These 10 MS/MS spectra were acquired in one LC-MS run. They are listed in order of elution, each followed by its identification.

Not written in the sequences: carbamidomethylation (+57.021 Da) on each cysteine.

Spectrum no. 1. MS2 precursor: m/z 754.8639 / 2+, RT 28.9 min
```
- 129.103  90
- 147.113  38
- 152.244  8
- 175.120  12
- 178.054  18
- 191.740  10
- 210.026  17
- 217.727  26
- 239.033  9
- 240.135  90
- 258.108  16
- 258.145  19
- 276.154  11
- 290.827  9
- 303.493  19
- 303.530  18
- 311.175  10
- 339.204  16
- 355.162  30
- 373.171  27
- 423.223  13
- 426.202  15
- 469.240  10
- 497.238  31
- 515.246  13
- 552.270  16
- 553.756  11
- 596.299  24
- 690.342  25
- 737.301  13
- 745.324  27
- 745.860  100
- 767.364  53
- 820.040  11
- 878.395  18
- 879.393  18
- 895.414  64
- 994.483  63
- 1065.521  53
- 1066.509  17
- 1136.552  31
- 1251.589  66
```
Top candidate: EKDAAVQSQEFEK
Est. probability: 90%
Elemental formula: C64H101N17O25
Cleavages seen: 11 of 12
Peak identities: 745.860 prec-H2O 2+ | 129.103 y1-H2O | 240.135 b2-H2O | 1251.589 y11 | 895.414 y7 | 994.483 y8 | 1065.521 y9 | 767.364 y6 | 147.113 y1 | 1136.552 y10 | 497.238 b5-H2O | 355.162 b3-H2O | 373.171 b3 | 690.342 y12 2+ | 596.299 b6-H2O | 258.145 b2 | 879.393 y7-NH3 13C | 878.395 y7-NH3 | 552.270 y4 | 258.108 QE internal | 426.202 b4-H2O | 423.223 y3 | 515.246 b5 | 276.154 y2

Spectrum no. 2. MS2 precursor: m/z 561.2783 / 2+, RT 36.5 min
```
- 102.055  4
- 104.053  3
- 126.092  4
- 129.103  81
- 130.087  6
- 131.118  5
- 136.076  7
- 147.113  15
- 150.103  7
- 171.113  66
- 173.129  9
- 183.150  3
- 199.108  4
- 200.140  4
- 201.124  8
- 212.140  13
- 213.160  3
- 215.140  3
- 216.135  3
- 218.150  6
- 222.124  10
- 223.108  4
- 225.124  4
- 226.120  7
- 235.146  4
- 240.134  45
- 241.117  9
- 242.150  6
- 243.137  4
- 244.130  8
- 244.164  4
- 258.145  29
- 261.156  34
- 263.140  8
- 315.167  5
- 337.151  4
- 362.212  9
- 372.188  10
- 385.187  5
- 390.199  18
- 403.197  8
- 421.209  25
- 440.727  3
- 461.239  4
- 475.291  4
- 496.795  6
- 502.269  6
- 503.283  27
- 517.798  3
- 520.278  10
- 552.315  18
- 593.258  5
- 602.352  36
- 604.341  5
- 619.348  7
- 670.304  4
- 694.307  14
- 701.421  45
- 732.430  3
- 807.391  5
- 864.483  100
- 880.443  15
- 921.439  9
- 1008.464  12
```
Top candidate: ISNLTMEDAK
Est. probability: 90%
Elemental formula: C46H80N12O18S
Cleavages seen: 7 of 9
Peak identities: 129.103 y1-H2O | 147.113 y1 | 694.307 y6 | 1008.464 y9 | 921.439 y8 | 173.129 a2 | 201.124 b2 | 130.087 y1-NH3 | 218.150 y2 | 315.167 b3 | 593.258 y5 | 807.391 y7 | 200.140 y2-H2O | 102.055 Imm-E | 104.053 Imm-M

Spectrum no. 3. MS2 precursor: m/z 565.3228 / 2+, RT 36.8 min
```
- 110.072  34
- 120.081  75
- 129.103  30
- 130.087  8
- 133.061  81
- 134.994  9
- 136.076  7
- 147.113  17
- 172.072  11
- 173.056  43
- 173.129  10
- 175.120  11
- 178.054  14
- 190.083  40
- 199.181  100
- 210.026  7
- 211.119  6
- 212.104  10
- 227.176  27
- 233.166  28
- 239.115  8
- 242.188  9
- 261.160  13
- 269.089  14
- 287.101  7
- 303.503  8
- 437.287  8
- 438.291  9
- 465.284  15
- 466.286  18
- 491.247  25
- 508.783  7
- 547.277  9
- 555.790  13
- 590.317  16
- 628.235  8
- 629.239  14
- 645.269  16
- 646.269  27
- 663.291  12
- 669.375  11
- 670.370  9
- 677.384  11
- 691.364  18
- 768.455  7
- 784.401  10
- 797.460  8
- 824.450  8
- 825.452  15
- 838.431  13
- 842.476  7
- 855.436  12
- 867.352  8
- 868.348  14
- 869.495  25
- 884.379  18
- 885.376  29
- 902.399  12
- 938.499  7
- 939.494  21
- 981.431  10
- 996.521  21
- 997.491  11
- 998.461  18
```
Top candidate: LFTVSHGIQK
Est. probability: 90%
Elemental formula: C52H84N14O14
Cleavages seen: 5 of 9
Peak identities: 120.081 Imm-F | 110.072 Imm-H | 129.103 y1-H2O | 233.166 a2 | 869.495 y8 | 147.113 y1 | 261.160 b2 | 669.375 y6 | 130.087 y1-NH3 | 768.455 y7 | 508.783 y9 2+

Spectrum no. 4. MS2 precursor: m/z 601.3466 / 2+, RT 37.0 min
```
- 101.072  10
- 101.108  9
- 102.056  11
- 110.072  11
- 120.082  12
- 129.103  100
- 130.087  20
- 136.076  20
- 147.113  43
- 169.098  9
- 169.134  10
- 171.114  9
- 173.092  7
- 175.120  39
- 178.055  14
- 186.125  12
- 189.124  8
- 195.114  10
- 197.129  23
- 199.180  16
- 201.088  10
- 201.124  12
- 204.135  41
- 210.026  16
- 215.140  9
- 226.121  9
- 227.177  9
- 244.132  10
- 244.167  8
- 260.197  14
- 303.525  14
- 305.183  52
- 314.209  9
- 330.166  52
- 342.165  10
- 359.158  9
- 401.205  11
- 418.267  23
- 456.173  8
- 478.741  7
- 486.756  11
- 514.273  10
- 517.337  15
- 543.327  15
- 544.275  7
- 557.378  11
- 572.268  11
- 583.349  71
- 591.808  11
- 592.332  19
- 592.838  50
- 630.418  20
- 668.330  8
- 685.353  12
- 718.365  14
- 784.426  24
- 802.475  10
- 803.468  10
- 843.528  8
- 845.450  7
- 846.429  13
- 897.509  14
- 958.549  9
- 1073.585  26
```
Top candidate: KDDNVIVITGK
Est. probability: 99%
Elemental formula: C52H92N14O18
Cleavages seen: 9 of 10
Peak identities: 129.103 y1-H2O | 305.183 y3 | 592.838 prec-NH3 2+ | 147.113 y1 | 204.135 y2 | 1073.585 y10 | 784.426 b7 | 418.267 y4 | 130.087 y1-NH3 | 630.418 y6 | 592.332 prec-H2O 2+ | 517.337 y5 | 897.509 b8 | 685.353 b6 | 186.125 y2-H2O | 572.268 b5 | 244.132 b2 | 314.209 VIT internal | 958.549 y9 | 226.121 b2-H2O | 359.158 b3 | 101.108 a1 | 668.330 b6-NH3 | 843.528 y8 | 456.173 b4-NH3 | 544.275 a5

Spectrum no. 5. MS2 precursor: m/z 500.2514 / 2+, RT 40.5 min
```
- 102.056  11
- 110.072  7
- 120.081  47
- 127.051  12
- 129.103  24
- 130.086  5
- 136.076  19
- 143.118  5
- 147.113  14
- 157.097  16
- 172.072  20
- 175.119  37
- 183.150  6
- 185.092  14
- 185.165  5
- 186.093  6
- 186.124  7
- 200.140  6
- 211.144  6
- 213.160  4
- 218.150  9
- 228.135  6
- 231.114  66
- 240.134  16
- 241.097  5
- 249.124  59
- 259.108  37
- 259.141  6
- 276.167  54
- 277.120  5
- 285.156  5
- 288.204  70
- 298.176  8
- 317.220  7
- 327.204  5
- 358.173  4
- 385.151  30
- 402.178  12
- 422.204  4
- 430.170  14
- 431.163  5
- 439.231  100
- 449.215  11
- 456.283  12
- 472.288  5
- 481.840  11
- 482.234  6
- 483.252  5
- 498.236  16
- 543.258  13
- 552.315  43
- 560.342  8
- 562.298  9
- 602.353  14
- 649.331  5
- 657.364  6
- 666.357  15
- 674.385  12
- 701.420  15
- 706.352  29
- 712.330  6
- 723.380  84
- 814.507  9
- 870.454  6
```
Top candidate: EFGNIYTR
Est. probability: 99%
Elemental formula: C45H66N12O14
Cleavages seen: 7 of 7
Peak identities: 439.231 y3 | 723.380 y6 | 249.124 a2 | 276.167 y2 | 120.081 Imm-F | 552.315 y4 | 259.108 b2-H2O | 175.119 y1 | 706.352 y6-NH3 | 172.072 GN internal | 136.076 Imm-Y | 666.357 y5 | 430.170 b4-H2O | 543.258 b5-H2O | 102.056 a1 | 200.140 NI-CO internal | 228.135 NI internal | 259.141 y2-NH3 | 870.454 y7 | 277.120 b2 | 285.156 GNI internal | 649.331 y5-NH3 | 422.204 y3-NH3

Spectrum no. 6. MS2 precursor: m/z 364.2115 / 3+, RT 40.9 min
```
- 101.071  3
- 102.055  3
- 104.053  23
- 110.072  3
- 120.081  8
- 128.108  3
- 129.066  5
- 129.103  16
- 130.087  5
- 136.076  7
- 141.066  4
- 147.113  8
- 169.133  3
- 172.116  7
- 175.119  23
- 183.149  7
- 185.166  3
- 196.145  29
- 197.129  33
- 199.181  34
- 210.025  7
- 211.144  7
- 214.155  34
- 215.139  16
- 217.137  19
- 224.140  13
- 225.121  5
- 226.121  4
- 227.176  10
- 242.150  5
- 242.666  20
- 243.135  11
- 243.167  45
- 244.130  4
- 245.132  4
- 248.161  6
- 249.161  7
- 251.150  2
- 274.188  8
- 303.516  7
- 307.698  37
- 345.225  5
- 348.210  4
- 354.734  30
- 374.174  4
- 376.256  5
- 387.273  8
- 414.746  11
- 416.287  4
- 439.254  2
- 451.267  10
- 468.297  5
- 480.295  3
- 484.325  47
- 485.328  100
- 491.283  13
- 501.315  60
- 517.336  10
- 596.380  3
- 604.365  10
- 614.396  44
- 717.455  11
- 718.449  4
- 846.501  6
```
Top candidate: MIELIDKTK
Est. probability: 90%
Elemental formula: C48H87N11O15S
Cleavages seen: 8 of 8
Peak identities: 104.053 Imm-M | 217.137 a2 | 129.103 y1-H2O | 491.283 y4 | 717.455 y6 | 414.746 y7-H2O 2+ | 604.365 y5 | 147.113 y1 | 846.501 y7 | 248.161 y2 | 376.256 y3 | 130.087 y1-NH3 | 374.174 b3 | 245.132 b2 | 102.055 Imm-E | 480.295 y8 2+

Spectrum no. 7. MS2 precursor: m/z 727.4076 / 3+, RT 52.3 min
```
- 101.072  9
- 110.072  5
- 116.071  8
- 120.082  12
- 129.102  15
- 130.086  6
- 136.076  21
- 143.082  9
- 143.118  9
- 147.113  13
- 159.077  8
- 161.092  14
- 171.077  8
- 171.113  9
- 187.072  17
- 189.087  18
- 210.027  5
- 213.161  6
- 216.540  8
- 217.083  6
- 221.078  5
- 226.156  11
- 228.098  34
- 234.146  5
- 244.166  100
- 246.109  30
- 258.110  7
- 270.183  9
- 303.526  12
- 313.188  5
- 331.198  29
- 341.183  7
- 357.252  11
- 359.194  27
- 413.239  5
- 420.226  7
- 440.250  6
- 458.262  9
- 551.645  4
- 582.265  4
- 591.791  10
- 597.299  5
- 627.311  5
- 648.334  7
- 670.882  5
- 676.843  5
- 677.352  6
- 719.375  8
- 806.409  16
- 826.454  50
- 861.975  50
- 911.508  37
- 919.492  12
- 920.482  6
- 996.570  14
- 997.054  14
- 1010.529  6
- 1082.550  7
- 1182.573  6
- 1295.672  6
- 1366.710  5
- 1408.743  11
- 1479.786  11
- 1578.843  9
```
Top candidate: STGLVAPVDRVNVDTDAIIPK
Est. probability: 90%
Elemental formula: C95H162N26O32
Cleavages seen: 9 of 20
Peak identities: 244.166 y2 | 826.454 y15 2+ | 861.975 y16 2+ | 911.508 y17 2+ | 228.098 b3-H2O | 246.109 b3 | 331.198 a4 | 359.194 b4 | 189.087 b2 | 187.072 DA internal | 129.102 y1-H2O | 996.570 y19 2+ | 161.092 a2 | 147.113 y1 | 226.156 y2-H2O | 357.252 y3 | 270.183 GLV internal | 458.262 b5 | 171.113 GL internal | 143.118 GL-CO internal | 159.077 TG internal | 171.077 b2-H2O | 341.183 b4-H2O | 213.161 LV internal | 217.083 DT internal | 440.250 b5-H2O | 130.086 y1-NH3 | 670.882 y12 2+ | 313.188 VNV internal | 413.239 DAII internal

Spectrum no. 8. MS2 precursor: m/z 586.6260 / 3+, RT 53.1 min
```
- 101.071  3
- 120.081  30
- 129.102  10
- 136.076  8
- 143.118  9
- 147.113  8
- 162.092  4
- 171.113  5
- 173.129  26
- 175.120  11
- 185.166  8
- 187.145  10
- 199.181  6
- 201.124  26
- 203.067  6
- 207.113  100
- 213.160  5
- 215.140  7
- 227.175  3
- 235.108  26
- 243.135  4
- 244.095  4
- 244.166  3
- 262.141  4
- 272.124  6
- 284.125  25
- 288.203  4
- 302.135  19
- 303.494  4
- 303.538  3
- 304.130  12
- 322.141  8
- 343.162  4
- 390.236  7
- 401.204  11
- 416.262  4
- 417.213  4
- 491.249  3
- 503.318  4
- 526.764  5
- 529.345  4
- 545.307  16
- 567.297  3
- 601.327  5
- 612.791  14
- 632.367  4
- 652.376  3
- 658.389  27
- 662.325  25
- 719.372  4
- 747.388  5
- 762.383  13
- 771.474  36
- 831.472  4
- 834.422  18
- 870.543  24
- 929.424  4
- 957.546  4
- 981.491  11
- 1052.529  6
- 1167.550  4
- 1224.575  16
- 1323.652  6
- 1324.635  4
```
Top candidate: SFSIVGDAFSDEIKDK
Est. probability: 99%
Elemental formula: C78H120N18O28
Cleavages seen: 14 of 15
Peak identities: 207.113 a2 | 120.081 Imm-F | 173.129 SI-CO internal | 201.124 SI internal | 235.108 b2 | 662.325 y12 2+ | 834.422 y7 | 1224.575 y11 | 612.791 y11 2+ | 762.383 y14 2+ | 304.130 b3-H2O | 981.491 y8 | 129.102 y1-H2O | 147.113 y1 | 185.166 IV-CO internal | 322.141 b3 | 390.236 y3 | 215.140 EI-CO internal | 1052.529 y9 | 272.124 VGD internal | 1323.652 y12 | 203.067 SD internal | 747.388 y6 | 213.160 IV internal | 526.764 y9 2+ | 262.141 y2 | 244.095 GDA internal | 632.367 y5 | 343.162 VGDA internal | 417.213 b4-H2O | 1167.550 y10 | 503.318 y4 | 243.135 EI internal | 491.249 y8 2+

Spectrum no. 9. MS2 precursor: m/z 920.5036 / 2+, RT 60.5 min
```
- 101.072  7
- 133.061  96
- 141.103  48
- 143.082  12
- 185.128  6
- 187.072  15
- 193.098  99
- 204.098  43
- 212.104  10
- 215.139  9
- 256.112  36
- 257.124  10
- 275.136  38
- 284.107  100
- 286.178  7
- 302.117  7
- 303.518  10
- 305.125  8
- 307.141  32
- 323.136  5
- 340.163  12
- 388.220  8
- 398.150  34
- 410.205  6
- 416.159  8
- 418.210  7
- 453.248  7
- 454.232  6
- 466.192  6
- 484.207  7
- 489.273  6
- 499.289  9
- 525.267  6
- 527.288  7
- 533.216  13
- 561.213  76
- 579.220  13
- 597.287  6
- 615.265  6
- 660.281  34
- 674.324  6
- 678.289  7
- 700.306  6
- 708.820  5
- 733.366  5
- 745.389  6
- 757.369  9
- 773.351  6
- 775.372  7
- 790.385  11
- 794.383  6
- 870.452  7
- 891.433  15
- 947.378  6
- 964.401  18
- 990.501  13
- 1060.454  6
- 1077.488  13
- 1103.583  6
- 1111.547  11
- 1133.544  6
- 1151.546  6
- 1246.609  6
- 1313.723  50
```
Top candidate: GAVEGLPLLVTGPADFQR
Est. probability: 90%
Elemental formula: C83H134N22O25
Cleavages seen: 6 of 17
Peak identities: 1313.723 y12 | 891.433 y8 | 990.501 y9 | 790.385 y7 | 499.289 a6 | 527.288 b6 | 101.072 a2 | 1103.583 y10 | 773.351 y7-NH3 | 733.366 y6

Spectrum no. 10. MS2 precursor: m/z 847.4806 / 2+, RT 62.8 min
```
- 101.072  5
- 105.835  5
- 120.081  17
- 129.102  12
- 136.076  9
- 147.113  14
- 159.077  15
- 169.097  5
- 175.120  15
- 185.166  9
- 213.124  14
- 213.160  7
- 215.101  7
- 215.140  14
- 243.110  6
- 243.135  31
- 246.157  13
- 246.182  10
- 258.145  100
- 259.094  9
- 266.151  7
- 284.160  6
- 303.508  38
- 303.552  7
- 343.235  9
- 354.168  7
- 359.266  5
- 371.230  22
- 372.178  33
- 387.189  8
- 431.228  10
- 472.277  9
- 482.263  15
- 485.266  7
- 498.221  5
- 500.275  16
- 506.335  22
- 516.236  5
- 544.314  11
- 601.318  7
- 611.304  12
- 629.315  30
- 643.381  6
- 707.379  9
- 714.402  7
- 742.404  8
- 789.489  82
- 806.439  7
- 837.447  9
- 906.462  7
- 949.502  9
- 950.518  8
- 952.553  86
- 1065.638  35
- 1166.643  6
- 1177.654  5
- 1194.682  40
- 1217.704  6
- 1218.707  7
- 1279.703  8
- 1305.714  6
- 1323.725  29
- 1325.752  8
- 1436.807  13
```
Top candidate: TGVLEEIYPSVFIVK
Est. probability: 99%
Elemental formula: C81H128N16O23
Cleavages seen: 11 of 14
Peak identities: 258.145 b3 | 952.553 y8 | 789.489 y7 | 1194.682 y10 | 1065.638 y9 | 372.178 LEE internal | 243.135 LE internal | 629.315 b6 | 1323.725 y11 | 371.230 b4 | 506.335 y4 | 120.081 Imm-F | 500.275 b5 | 159.077 b2 | 482.263 b5-H2O | 215.140 LE-CO internal | 147.113 y1 | 1436.807 y12 | 611.304 b6-H2O | 129.102 y1-H2O | 544.314 PSVFI internal | 246.182 y2 | 431.228 PSVF internal | 343.235 a4 | 472.277 a5 | 136.076 Imm-Y | 185.166 VL-CO internal | 259.094 EE internal | 742.404 b7 | 485.266 LEEI internal | 714.402 a7 | 354.168 LEE-H2O internal | 266.151 PSV-H2O internal | 601.318 a6 | 213.160 VL internal | 643.381 PSVFIV internal | 1305.714 y11-H2O | 284.160 PSV internal | 359.266 y3 | 1177.654 y10-NH3

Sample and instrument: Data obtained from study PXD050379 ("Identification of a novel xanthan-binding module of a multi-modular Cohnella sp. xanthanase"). The sample was prepared from Cohnella sp. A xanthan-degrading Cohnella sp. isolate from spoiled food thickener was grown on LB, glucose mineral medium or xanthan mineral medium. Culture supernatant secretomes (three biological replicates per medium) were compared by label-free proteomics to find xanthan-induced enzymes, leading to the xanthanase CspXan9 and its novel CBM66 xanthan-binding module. Recorded for this sample: strain: 56 VKM B-36720; genome: JAZDQE000000000; material: culture supernatant (secretome); extract: in-gel tryptic digest. Proteins were cut into peptides with trypsin. The spectra come from Q Exactive HF, and fragmentation was by HCD.